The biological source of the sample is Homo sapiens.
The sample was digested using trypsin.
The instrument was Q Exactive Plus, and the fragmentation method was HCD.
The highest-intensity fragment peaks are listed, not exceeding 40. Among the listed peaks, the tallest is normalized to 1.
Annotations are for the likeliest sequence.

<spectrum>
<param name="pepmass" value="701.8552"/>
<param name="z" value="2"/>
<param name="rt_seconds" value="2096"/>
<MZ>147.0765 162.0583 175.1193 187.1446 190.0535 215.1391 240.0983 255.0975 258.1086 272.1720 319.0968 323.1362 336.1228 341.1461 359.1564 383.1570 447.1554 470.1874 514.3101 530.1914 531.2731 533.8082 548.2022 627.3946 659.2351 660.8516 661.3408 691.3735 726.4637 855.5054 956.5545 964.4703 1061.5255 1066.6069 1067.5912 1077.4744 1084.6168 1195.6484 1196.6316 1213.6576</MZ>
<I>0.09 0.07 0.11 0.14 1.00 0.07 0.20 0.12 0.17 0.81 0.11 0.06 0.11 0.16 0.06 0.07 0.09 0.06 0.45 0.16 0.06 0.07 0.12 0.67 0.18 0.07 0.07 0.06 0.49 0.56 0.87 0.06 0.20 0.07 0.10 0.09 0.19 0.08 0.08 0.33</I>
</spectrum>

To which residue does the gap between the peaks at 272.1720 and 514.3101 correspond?
Between the peaks lies a gap of 242.1381, matching lysine (K) with a diglycine remnant of ubiquitin, for which the residue mass is 242.1379.

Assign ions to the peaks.
175.1193 -> y1 | 272.1720 -> y2 | 514.3101 -> y3 | 627.3946 -> y4 | 726.4637 -> y5 | 855.5054 -> y6 | 956.5545 -> y7 | 1084.6168 -> y8 | 1213.6576 -> y9 | 190.0535 -> b1 | 319.0968 -> b2 | 447.1554 -> b3 | 548.2022 -> b4 | 1066.6069 -> y8-H2O | 1067.5912 -> y8-NH3 | 533.8082 -> y8-H2O²⁺ | 1195.6484 -> y9-H2O | 1196.6316 -> y9-NH3 | 255.0975 -> b2-CH4SO | 383.1570 -> b3-CH4SO | 530.1914 -> b4-H2O | 659.2351 -> b5-H2O | 162.0583 -> a1 | 240.0983 -> int(EQ-H2O) | 258.1086 -> int(EQ) | 341.1461 -> int(EQT-H2O) | 359.1564 -> int(EQT)

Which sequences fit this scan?
[Acetyl]-M[Oxidation]EQTEVLK[GG]PR 99%